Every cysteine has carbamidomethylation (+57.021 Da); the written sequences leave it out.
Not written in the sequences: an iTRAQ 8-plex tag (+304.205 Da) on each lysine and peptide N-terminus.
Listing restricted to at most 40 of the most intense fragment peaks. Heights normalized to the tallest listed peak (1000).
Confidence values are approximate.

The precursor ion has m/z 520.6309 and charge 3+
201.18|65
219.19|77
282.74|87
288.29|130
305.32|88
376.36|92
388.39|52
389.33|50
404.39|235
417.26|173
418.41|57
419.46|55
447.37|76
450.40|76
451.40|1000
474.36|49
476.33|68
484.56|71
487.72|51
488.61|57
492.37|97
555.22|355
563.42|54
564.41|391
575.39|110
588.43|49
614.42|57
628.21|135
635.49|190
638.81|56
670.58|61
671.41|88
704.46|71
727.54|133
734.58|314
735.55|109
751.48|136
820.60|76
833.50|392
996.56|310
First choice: AAQEEYIK - 99%
Modified residues: only the fixed ones
Calculated monoisotopic mass: 1558.8816 Da
Bond coverage: 7 of 7
Precursor neutral mass: 1558.871 Da
Residues the ladder does not order: none
Peak annotations: y1 (451.40) | y2 (564.41) | y2 2+ (282.74) | y3 (727.54) | b1 (376.36) | b2 (447.37) | b3 (575.39) | b3 2+ (288.29) | b4 (704.46) | b5 (833.50) | b5 2+ (417.26) | b6 (996.56) | b7 2+ (555.22)

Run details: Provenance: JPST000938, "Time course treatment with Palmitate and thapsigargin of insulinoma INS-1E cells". Derived from Rattus rattus. Conditions of this sample: material: INS-1E insulinoma cells; strain: INS-1E. Cleaved with trypsin. Spectra were acquired by CID fragmentation; the instrument was LTQ Orbitrap Velos. MS2 resolution: low (0.5 m/z tolerance).